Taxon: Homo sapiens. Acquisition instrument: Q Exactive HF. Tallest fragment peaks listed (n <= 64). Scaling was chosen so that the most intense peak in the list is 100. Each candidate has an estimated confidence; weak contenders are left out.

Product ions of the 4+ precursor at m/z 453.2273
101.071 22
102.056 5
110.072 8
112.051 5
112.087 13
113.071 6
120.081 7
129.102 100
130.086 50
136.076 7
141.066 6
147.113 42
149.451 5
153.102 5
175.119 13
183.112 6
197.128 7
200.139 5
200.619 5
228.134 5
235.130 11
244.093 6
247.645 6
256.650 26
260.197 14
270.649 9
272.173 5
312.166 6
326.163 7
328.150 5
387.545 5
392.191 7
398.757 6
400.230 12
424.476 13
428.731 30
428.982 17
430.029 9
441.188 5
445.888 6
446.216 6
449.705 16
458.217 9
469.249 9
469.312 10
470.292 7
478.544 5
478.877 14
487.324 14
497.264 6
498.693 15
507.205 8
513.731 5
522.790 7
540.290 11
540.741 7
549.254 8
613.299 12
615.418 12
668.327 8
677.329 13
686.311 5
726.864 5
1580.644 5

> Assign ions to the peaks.
147.113 y(1), 260.197 y(2), 487.324 y(4), 615.418 y(5), 522.790 y(9)++, 400.230 b(3), 200.619 b(3)++, 498.693 b(8)++, 129.102 y(1)-H2O, 130.086 y(1)-NH3, 469.312 y(4)-H2O, 470.292 y(4)-NH3, 469.249 b(4)-H3PO4, 235.130 b(4)-H3PO4++, 540.290 b(5)-H3PO4, 270.649 b(5)-H3PO4++, 392.191 b(7)-H3PO4++, 449.705 b(8)-H3PO4++, 513.731 b(9)-H3PO4++, 549.254 b(10)-H3PO4++, 613.299 b(11)-H3PO4++, 677.329 b(12)-H3PO4++, 726.864 b(13)-H3PO4++, 428.731 precursor-H3PO4++++, 200.139 internal AK, 228.134 internal QV, 244.093 internal QD, 101.071 imm. Q, 112.087 imm. R-NH3, 428.982 precursor-H3PO4++++ M+1

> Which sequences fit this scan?
RKDS[Phospho]AQDDQAKQVLK
ID confidence: 0.99